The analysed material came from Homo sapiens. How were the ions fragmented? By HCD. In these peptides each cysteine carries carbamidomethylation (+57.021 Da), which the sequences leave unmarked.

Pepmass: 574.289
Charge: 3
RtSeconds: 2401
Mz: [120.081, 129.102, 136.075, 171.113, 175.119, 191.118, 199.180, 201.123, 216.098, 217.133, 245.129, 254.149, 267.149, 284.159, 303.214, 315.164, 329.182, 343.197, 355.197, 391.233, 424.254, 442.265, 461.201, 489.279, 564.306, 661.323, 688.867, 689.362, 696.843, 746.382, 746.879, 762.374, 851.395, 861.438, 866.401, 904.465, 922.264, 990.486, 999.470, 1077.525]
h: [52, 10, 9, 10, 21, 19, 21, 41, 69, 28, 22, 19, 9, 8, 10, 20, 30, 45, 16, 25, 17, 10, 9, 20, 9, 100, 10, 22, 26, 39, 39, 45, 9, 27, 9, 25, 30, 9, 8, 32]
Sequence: TNLAPFSEVSADGEKR (99%)
PTMs: none
Calculated mass: 1719.8428 Da
Intensity explained: 53%
Measured neutral mass: 1719.845 Da
Assigned peaks:
120.081  imm F
175.119  y1
216.098  b2
217.133  int PF-CO
245.129  int PF
303.214  y2
315.164  int GEK
329.182  b3
461.201  int PFSE
489.279  y4
661.323  y12^2
696.843  y13^2
762.374  y7
861.438  y8
990.486  y9
1077.525  y10